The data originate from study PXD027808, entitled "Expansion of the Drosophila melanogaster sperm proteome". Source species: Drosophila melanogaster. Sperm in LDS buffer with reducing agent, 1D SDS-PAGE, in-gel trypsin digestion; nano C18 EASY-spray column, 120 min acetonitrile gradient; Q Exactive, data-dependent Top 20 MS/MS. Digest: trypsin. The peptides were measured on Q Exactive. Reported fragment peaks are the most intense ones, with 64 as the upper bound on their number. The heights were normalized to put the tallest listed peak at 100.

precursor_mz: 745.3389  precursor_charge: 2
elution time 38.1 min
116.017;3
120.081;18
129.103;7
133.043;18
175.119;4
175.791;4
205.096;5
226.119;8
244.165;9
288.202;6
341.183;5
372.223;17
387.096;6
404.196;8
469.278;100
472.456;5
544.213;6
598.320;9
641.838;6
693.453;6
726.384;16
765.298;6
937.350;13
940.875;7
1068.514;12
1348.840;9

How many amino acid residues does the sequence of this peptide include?
It has 13 residues.

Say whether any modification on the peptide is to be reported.
Yes, the peptide has carbamidomethylation on C4.

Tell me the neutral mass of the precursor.
1488.663 Da, calculated as (m/z − 1.00728) × 2.

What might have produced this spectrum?
FGGC(cam)ENVQEPPQK (prob. 99%)

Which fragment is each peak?
120.081,imm F
129.103,y_1-H2O
133.043,imm C(cam)
205.096,b_2
226.119,int(PQ)
372.223,y_3
469.278,y_4
598.320,y_5
726.384,y_6
1068.514,y_9

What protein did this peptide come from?
Papilin (Ppn, Q868Z9), residues 1598 to 1610.

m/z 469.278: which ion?
It is y_4 at m/z 469.278: the last 4 residues (PPQK), charge 1+.

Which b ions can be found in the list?
b2.